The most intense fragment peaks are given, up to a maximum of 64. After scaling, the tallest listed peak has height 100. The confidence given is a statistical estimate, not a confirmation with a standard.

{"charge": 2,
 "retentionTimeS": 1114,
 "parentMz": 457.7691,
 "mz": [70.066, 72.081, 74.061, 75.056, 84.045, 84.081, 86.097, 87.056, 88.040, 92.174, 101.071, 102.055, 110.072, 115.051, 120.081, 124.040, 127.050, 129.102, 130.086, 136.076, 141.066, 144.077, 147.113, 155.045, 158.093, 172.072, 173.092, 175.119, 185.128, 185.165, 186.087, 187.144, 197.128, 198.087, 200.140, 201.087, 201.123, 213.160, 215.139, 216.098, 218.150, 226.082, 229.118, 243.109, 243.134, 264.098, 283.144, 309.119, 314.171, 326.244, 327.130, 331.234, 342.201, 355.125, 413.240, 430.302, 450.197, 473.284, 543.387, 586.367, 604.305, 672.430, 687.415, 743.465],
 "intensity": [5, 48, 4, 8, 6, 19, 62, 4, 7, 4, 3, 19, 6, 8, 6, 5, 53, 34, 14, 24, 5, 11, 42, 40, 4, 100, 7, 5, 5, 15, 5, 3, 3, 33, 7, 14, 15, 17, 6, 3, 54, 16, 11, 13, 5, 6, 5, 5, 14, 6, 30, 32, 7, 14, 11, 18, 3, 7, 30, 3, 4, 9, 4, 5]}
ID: GNAELVIAK [high]
Chemical formula: C40H71N11O13 | Error: +0.4 ppm | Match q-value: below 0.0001 | From protein: Lipoprotein (VSAL_I2040, B6EHR3) | Location: 364-372 | Organism: Aliivibrio salmonicida | Residues the ladder does not order: G1-N2
Fragment assignments: 147.113: y1; 218.150: y2; 331.234: y3; 430.302: y4; 543.387: y5; 672.430: y6; 743.465: y7; 172.072: b2; 243.109: b3; 129.102: y1-H2O; 130.086: y1-NH3; 200.140: y2-H2O; 201.123: y2-NH3; 155.045: b2-NH3; 226.082: b3-NH3; 355.125: b4-NH3; 144.077: a2; 158.093: NA-CO internal; 173.092: AE-CO internal; 185.128: IA internal; 185.165: LV-CO internal; 186.087: NA internal; 201.087: AE internal; 213.160: LV internal; 215.139: EL-CO internal; 243.134: EL internal; 314.171: AEL internal; 326.244: LVI internal; 342.201: ELV internal; 413.240: AELV internal; 72.081: imm V; 84.045: imm E-H2O; 84.081: imm K-NH3; 86.097: imm L/I; 87.056: imm N; 102.055: imm E

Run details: This one is from Aliivibrio salmonicida LFI1238. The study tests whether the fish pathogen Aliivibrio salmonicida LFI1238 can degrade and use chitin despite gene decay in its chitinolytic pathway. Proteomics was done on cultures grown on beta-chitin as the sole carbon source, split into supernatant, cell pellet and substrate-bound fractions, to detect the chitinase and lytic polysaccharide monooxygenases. Conditions of this sample: strain: LFI1238; medium: minimal medium with 1% beta-chitin as sole carbon source; time: mid-exponential phase. Proteins were digested with trypsin. Acquired on Q Exactive with HCD.